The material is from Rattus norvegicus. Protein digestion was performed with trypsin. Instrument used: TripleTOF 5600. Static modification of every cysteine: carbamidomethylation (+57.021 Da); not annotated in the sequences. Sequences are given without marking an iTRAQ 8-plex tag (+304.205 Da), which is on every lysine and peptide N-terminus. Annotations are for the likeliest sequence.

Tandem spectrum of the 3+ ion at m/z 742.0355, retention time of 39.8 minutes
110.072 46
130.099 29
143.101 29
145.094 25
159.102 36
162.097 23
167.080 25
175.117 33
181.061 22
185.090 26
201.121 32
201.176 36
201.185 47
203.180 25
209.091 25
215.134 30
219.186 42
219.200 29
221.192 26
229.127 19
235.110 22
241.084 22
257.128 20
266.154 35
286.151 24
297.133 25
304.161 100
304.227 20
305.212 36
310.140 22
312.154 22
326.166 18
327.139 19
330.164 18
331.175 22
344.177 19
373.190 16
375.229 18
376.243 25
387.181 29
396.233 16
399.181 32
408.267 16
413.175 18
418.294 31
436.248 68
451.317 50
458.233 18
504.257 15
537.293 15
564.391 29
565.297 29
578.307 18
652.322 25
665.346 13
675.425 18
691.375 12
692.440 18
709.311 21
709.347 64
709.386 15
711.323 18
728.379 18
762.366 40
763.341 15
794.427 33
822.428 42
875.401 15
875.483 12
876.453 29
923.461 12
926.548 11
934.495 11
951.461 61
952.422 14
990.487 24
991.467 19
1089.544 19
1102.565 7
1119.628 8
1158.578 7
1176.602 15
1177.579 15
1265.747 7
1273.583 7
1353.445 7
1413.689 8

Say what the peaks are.
y2 304.161; b1 436.248; b4 709.347; b6 951.461; b5 822.428; y6 762.366; cleaved tag 305.212; y1 175.117; b2 565.297; b3 652.322; y8 990.487; y2-H2O 286.151; int TLD-H2O 312.154; y9 1089.544; int TLD 330.164; a2 537.293; y10-H2O 1158.578

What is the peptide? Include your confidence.
1. MESGIEPSVDLETLDER (0.99)

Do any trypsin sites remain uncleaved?
No missed cleavages.

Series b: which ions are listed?
b1, b2, b3, b4, b5 and b6.

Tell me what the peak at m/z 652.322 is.
That's b3 at m/z 652.322, in other words the first 3 residues (MES), charge 1+.